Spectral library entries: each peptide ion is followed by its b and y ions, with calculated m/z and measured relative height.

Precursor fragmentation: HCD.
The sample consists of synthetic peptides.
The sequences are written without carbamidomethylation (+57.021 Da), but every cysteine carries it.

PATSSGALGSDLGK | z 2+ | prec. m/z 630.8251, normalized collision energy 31
147.113 : 10.0 y1
169.097 : 87.0 b2
204.134 : 29.0 y2
270.145 : 41.0 b3
317.218 : 32.0 y3
357.177 : 10.0 b4
432.245 : 11.0 y4
444.209 : 7.0 b5
501.230 : 5.0 b6
519.277 : 9.0 y5
572.267 : 9.0 b7
576.299 : 53.0 y6
685.352 : 6.0 b8
689.383 : 34.0 y7
760.420 : 18.0 y8
817.441 : 52.0 y9
829.405 : 1.0 b10
904.473 : 57.0 y10
944.432 : 13.0 b11
991.505 : 65.0 y11
1057.516 : 1.0 b12
1092.553 : 100.0 y12
1163.590 : 47.0 y13

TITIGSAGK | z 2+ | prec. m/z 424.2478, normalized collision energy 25
204.134 : 2.0 y2
215.139 : 25.0 b2
275.171 : 2.0 y3
316.187 : 4.0 b3
317.182 : 2.0 y7++
362.203 : 2.0 y4
419.225 : 15.0 y5
532.309 : 10.0 y6
633.357 : 100.0 y7
746.441 : 1.0 y8

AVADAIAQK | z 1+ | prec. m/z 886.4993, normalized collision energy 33
147.113 : 13.0 y1
171.113 : 15.0 b2
242.150 : 8.0 b3
275.171 : 22.0 y2
346.208 : 98.0 y3
357.177 : 50.0 b4
428.214 : 100.0 b5
459.293 : 31.0 y4
530.330 : 32.0 y5
541.298 : 52.0 b6
612.335 : 15.0 b7
645.357 : 11.0 y6
716.394 : 13.0 y7

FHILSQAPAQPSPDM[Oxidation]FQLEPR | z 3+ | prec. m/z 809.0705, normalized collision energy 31
175.119 : 8.0 y1
272.172 : 68.0 y2
285.135 : 45.0 b2
363.700 : 2.0 b6++
398.219 : 49.0 b3
399.219 : 14.0 b7++
401.214 : 15.0 y3
447.745 : 8.0 b8++
511.303 : 16.0 b4
514.298 : 14.0 y4
547.293 : 4.0 b10++
574.774 : 50.0 y9++
598.335 : 8.0 b5
618.290 : 8.0 y10++
642.357 : 11.0 y5
666.816 : 33.0 y11++
726.393 : 26.0 b6
789.425 : 14.0 y6
797.430 : 100.0 b7
814.891 : 2.0 y14++
894.483 : 3.0 b8
936.461 : 9.0 y7
965.520 : 16.0 b9
1051.488 : 8.0 y8
1093.579 : 21.0 b10
1148.541 : 37.0 y9
1235.573 : 7.0 y10
1277.664 : 3.0 b12
1332.625 : 46.0 y11
1531.721 : 2.0 y13

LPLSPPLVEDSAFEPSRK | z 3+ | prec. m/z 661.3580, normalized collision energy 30
211.144 : 27.0 b2
244.153 : 3.0 y4++
324.228 : 5.0 b3
382.208 : 5.0 y6++
411.260 : 11.0 b4
417.727 : 2.0 y7++
461.243 : 4.0 y8++
487.299 : 31.0 y4
508.313 : 2.0 b5
518.757 : 3.0 y9++
583.278 : 1.0 y10++
605.366 : 4.0 b6
616.341 : 12.0 y5
632.812 : 2.0 y11++
689.354 : 1.0 y12++
718.450 : 12.0 b7
737.880 : 13.0 y13++
763.410 : 20.0 y6
786.407 : 100.0 y14++
817.518 : 9.0 b8
829.923 : 45.0 y15++
834.447 : 6.0 y7
886.465 : 14.0 y16++
921.479 : 9.0 y8
934.991 : 6.0 y17++
946.561 : 1.0 b9
1036.506 : 7.0 y9
1061.588 : 2.0 b10
1148.620 : 1.0 b11
1165.548 : 7.0 y10
1219.657 : 2.0 b12
1264.617 : 3.0 y11
1377.701 : 1.0 y12
1474.754 : 3.0 y13

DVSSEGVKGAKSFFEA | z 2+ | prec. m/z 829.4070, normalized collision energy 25
215.103 : 58.0 b2
219.098 : 17.0 y2
302.135 : 26.0 b3
366.166 : 38.0 y3
389.167 : 7.0 b4
513.234 : 12.0 y4
518.209 : 10.0 b5
570.806 : 15.0 y11++
573.293 : 5.0 b12++
575.231 : 26.0 b6
600.266 : 14.0 y5
635.327 : 9.0 y12++
646.828 : 6.0 b13++
674.299 : 37.0 b7
678.843 : 24.0 y13++
720.362 : 25.0 b14++
722.359 : 73.0 y14++
728.361 : 23.0 y6
771.894 : 47.0 y15++
784.883 : 100.0 b15++
799.398 : 18.0 y7
802.394 : 10.0 b8
856.420 : 56.0 y8
859.416 : 14.0 b9
930.453 : 35.0 b10
984.515 : 60.0 y9
1058.548 : 34.0 b11
1083.583 : 7.0 y10
1140.605 : 37.0 y11
1145.580 : 9.0 b12
1269.647 : 10.0 y12
1292.648 : 24.0 b13
1439.717 : 8.0 b14

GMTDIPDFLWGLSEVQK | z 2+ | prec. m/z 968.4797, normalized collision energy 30
147.113 : 5.0 y1
189.069 : 38.0 b2
275.171 : 11.0 y2
290.117 : 15.0 b3
374.240 : 10.0 y3
405.144 : 64.0 b4
503.282 : 9.0 y4
518.228 : 24.0 b5
590.314 : 26.0 y5
703.398 : 8.0 y6
709.869 : 13.0 y12++
760.420 : 47.0 y7
766.411 : 2.0 y13++
877.376 : 5.0 b8
946.499 : 42.0 y8
1059.583 : 14.0 y9
1206.652 : 11.0 y10
1321.679 : 6.0 y11
1418.731 : 100.0 y12
1531.816 : 3.0 y13
1646.842 : 1.0 y14

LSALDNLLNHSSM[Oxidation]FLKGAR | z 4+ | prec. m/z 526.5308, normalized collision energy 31
175.119 : 9.0 y1
201.123 : 72.0 b2
216.140 : 3.0 y4++
272.160 : 18.0 b3
272.682 : 1.0 y5++
303.178 : 34.0 y3
346.216 : 5.0 y6++
383.866 : 2.0 y10+++
419.734 : 4.0 y7++
421.880 : 5.0 y11+++
431.272 : 38.0 y4
459.575 : 6.0 y12+++
463.250 : 4.0 y8++
497.270 : 10.0 y13+++
500.271 : 2.0 b5
506.766 : 23.0 y9++
535.284 : 31.0 y14+++
544.357 : 17.0 y5
573.626 : 63.0 y15+++
575.295 : 48.0 y10++
611.321 : 82.0 y16+++
632.317 : 74.0 y11++
633.328 : 22.0 b12++
635.000 : 58.0 y17+++
664.011 : 42.0 y18+++
688.859 : 92.0 y12++
691.425 : 18.0 y6
727.398 : 2.0 b7
745.401 : 33.0 y13++
802.422 : 44.0 y14++
838.460 : 4.0 y7
859.936 : 100.0 y15++
916.478 : 29.0 y16++
925.492 : 8.0 y8
1012.524 : 18.0 y9
1149.583 : 5.0 y10
1263.626 : 4.0 y11
1376.710 : 1.0 y12

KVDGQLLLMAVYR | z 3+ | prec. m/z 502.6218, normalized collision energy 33
175.119 : 13.0 y1
264.642 : 3.0 b5++
320.168 : 5.0 y5++
321.184 : 2.0 b6++
338.182 : 14.0 y2
343.198 : 3.0 b3
377.727 : 3.0 b7++
437.251 : 30.0 y3
508.288 : 85.0 y4
528.278 : 34.0 b5
639.328 : 100.0 y5
641.362 : 73.0 b6
752.412 : 68.0 y6
754.446 : 44.0 b7
865.496 : 7.0 y7
867.530 : 20.0 b8
998.570 : 2.0 b9

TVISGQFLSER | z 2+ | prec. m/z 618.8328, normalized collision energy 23
175.119 : 3.0 y1
201.123 : 100.0 b2
304.162 : 3.0 y2
314.207 : 26.0 b3
391.194 : 16.0 y3
401.239 : 10.0 b4
418.717 : 1.0 y7++
458.261 : 1.0 b5
462.233 : 2.0 y8++
504.278 : 9.0 y4
518.775 : 93.0 y9++
568.309 : 4.0 y10++
586.320 : 3.0 b6
651.346 : 13.0 y5
733.388 : 3.0 b7
779.405 : 6.0 y6
836.426 : 27.0 y7
846.472 : 3.0 b8
923.458 : 67.0 y8
1036.542 : 66.0 y9

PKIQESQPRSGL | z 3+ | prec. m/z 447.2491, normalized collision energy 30
132.102 : 5.0 y1
226.155 : 7.0 b2
265.158 : 12.0 y5++
298.674 : 2.0 b5++
339.239 : 3.0 b3
342.190 : 6.0 b6++
406.219 : 4.0 b7++
432.257 : 4.0 y4
467.298 : 4.0 b4
529.309 : 100.0 y5
576.312 : 2.0 b10++
596.340 : 4.0 b5
604.823 : 6.0 b11++
621.844 : 3.0 y11++
657.368 : 10.0 y6
683.372 : 7.0 b6
744.400 : 7.0 y7
811.431 : 2.0 b7

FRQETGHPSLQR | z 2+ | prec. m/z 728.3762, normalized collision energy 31
175.119 : 84.2 y1
303.178 : 13.2 y2
304.177 : 42.1 b2
416.262 : 5.3 y3
428.707 : 10.5 b7++
432.235 : 7.9 b3
503.294 : 7.9 y4
520.749 : 15.8 b9++
561.278 : 42.1 b4
576.791 : 10.5 y10++
577.291 : 13.2 b10++
600.346 : 100.0 y5
641.320 : 31.6 b11++
654.842 : 7.9 y11++
662.326 : 5.3 b5
737.405 : 23.7 y6
794.427 : 29.0 y7
856.406 : 84.2 b7
895.474 : 60.5 y8
1024.517 : 15.8 y9
1152.576 : 65.8 y10
1153.575 : 39.5 b10
1281.633 : 50.0 b11

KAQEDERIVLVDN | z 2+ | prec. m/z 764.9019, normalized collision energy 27
133.061 : 9.0 y1
200.139 : 7.0 b2
248.088 : 25.0 y2
328.198 : 6.0 b3
347.156 : 9.0 y3
429.209 : 2.0 b7++
457.241 : 3.0 b4
460.240 : 11.0 y4
485.751 : 4.0 b8++
535.285 : 30.0 b9++
559.309 : 3.0 y5
572.267 : 15.0 b5
591.828 : 70.0 b10++
641.362 : 88.0 b11++
698.875 : 100.0 b12++
701.310 : 3.0 b6
828.494 : 2.0 y7
857.411 : 3.0 b7
957.536 : 12.0 y8
970.495 : 5.0 b8
1069.564 : 20.0 b9
1072.563 : 7.0 y9
1182.648 : 12.0 b10
1201.606 : 6.0 y10
1281.716 : 7.0 b11
1329.664 : 5.0 y11
1396.743 : 1.0 b12
1400.702 : 8.0 y12